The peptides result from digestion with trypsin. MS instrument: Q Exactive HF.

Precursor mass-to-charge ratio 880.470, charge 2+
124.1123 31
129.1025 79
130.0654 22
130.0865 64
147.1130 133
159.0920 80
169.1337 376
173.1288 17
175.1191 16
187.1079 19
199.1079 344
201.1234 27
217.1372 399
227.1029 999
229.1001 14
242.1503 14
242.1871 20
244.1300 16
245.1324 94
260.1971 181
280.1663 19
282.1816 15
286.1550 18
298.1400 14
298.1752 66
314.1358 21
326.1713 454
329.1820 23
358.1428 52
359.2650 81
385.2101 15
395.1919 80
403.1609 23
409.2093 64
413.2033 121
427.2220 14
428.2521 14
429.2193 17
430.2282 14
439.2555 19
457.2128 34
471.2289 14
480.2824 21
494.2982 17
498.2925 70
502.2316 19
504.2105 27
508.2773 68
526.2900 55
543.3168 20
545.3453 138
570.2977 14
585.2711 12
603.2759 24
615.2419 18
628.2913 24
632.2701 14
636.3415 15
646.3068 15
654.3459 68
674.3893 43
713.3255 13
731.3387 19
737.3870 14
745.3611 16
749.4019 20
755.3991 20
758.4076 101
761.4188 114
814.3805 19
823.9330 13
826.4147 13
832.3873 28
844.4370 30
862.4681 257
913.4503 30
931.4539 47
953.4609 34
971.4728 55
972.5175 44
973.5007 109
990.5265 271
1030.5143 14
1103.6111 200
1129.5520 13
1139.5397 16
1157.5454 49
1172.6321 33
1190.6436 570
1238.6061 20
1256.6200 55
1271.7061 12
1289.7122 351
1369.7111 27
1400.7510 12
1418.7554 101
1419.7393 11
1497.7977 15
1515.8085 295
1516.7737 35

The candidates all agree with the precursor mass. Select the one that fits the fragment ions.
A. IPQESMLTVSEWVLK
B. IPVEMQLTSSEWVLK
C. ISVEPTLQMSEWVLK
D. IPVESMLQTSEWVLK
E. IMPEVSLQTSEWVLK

Result: E, IMPEVSLQTSEWVLK. b and y ion matches: 7 for A, 10 for B, 9 for C, 12 for D and 18 for E.

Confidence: 0.99
Interpreted peaks: 227.1029 is internal PE, 1190.6436 is y10, 326.1713 is internal PEV, 217.1372 is a2, 1289.7122 is y11, 199.1079 is internal PE-CO, 1515.8085 is y13, 990.5265 is y8, 862.4681 is y7, 1103.6111 is y9, 260.1971 is y2, 545.3453 is y4, 147.1130 is y1, 413.2033 is internal PEVS, 761.4188 is y6, 973.5007 is y8-NH3, 1418.7554 is y12, 758.4076 is y13 2+, 245.1324 is b2, 359.2650 is y3, 159.0920 is imm(W), 129.1025 is y1-H2O, 654.3459 is internal PEVSLQ, 130.0865 is y1-NH3, 526.2900 is internal PEVSL, 358.1428 is internal MPE, 972.5175 is y8-H2O, 674.3893 is y5, 457.2128 is internal MPEV, 1172.6321 is y10-H2O, 201.1234 is internal SL, 504.2105 is internal TSEW, 329.1820 is internal SLQ, 403.1609 is internal SEW, 749.4019 is y13-H2O 2+, 242.1871 is y2-H2O, 502.2316 is internal SEWV, 187.1079 is internal VS, 286.1550 is internal WV, 173.1288 is internal SL-CO, 1497.7977 is y13-H2O, 570.2977 is b5, 229.1001 is internal MP, 471.2289 is b4, 242.1503 is internal LQ, 428.2521 is internal VSLQ, 430.2282 is internal SLQT, 823.9330 is y14 2+, 1271.7061 is y11-H2O, 1400.7510 is y12-H2O